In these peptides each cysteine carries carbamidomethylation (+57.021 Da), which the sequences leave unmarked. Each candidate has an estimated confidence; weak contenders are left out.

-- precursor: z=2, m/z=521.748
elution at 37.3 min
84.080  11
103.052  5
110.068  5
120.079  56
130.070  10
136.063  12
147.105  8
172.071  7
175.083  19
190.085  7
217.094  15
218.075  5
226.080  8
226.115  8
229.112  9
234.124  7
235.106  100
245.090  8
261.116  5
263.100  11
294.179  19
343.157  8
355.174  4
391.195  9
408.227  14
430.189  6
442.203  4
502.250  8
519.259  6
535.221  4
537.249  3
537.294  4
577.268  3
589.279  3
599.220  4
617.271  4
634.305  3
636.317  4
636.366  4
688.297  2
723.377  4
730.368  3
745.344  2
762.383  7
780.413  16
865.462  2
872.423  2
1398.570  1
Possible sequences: {"DFGSVENFK": "very high"}
Mods: none
Precursor neutral mass: 1041.481 Da
Stretches of unproven order: D1-F2, F8-K9
Peak labels: 294.18 = y2, 408.23 = y3, 537.25 = y4, 636.32 = y5, 723.38 = y6, 780.41 = y7, 263.10 = b2, 391.20 = y3-NH3, 519.26 = y4-H2O, 762.38 = y7-H2O, 245.09 = b2-H2O, 617.27 = b6-H2O, 235.11 = a2, 229.11 = int. VE, 343.16 = int. VEN, 430.19 = int. SVEN, 84.08 = imm. K-NH3, 120.08 = imm. F

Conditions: Phosphoproteomic-style LC-MS/MS runs of what is probably Klebsiella pneumoniae, with peptides enriched by hydroxy acid-modified metal oxide chromatography (HAMMOC). Runs include enriched samples, a precipitate fraction and a magA-labelled sample set, each in duplicate. Digestion protease: trypsin.